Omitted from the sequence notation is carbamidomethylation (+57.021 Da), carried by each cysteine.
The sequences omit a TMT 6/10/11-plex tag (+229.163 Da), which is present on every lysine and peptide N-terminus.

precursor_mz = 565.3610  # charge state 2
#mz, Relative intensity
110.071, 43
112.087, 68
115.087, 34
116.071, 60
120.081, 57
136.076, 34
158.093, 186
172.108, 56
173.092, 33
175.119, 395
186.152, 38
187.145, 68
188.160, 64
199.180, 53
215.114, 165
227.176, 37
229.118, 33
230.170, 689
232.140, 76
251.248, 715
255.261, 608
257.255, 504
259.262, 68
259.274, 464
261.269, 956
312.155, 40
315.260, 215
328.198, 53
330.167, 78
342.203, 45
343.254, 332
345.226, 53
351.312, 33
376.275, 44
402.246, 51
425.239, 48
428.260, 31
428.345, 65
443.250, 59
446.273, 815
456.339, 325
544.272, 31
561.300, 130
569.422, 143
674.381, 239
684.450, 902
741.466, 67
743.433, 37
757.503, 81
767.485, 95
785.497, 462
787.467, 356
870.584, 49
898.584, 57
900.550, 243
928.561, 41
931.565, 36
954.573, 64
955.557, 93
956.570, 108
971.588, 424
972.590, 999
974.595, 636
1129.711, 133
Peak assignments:
  175.12 y1
  232.14 y2
  345.23 y3
  446.27 y4
  561.30 y5
  674.38 y6
  787.47 y7
  343.25 b1
  456.34 b2
  569.42 b3
  684.45 b4
  785.50 b5
  898.58 b6
  158.09 y1-NH3
  215.11 y2-NH3
  328.20 y3-NH3
  428.26 y4-H2O
  544.27 y5-NH3
  767.49 b5-H2O
  315.26 a1
  428.35 a2
  757.50 a5
  870.58 a6
  1129.71 parent
  312.16 int. LDT-H2O
  330.17 int. LDT
  342.20 int. ILD
  443.25 int. ILDT
  112.09 immonium R-NH3
  230.17 cleaved tag
Candidate peptides:
1. LILDTLGR	0.99
Elemental formula: C48[13C]4H93N12[15N]O14
Error: +0.4 ppm
Backbone bonds with an ion: 7 of 7
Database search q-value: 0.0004
From protein: Caspase 2 (MGAL_10B090674, A0A8B6DQI6)
Organism: Mytilus galloprovincialis
Measured neutral mass: 1128.707 Da
Order not shown by the fragments: none

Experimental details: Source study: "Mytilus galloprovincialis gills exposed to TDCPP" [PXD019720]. The sample was taken from Mytilus galloprovincialis. The sample: run type: fraction series; material: gills; mixed conditions: control, solvent control (acetone) and TDCPP 10 µg/L at 7 and 28 days; extract: high pH reversed-phase peptide fraction; fraction: fraction 7. Proteolytic enzyme: trypsin. Analysis was carried out on LTQ Orbitrap Elite.